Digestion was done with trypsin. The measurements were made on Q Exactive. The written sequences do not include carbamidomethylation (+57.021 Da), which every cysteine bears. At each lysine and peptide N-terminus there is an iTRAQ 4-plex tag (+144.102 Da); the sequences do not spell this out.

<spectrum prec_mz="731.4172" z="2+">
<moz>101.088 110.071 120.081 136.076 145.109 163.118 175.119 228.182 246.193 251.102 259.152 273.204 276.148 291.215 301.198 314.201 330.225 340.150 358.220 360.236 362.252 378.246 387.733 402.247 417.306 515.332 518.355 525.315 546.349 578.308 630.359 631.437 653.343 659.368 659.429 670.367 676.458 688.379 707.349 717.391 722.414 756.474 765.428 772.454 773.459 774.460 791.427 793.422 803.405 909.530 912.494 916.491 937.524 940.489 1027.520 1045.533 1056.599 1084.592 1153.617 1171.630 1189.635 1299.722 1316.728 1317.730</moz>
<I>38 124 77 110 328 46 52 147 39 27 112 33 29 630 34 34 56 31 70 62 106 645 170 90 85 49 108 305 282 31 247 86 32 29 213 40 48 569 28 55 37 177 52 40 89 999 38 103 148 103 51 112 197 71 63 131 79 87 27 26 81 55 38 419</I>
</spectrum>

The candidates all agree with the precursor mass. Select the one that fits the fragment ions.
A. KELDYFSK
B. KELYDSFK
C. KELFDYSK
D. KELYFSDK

Answer: A

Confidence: firm, 99%
Assigned peaks:
  120.081 immonium F
  136.076 immonium Y
  145.109 whole tag
  273.204 y1-H2O
  291.215 y1
  360.236 y2-H2O
  378.246 y2
  387.733 b4++
  417.306 b1
  518.355 a2
  525.315 y3
  546.349 b2
  631.437 a3
  659.429 b3
  670.367 y4-H2O
  688.379 y4
  722.414 p-H2O++
  774.460 b4
  803.405 y5
  909.530 a5
  916.491 y6
  937.524 b5
  1027.520 y7-H2O
  1045.533 y7
  1056.599 a6
  1084.592 b6
  1153.617 b7-H2O
  1171.630 b7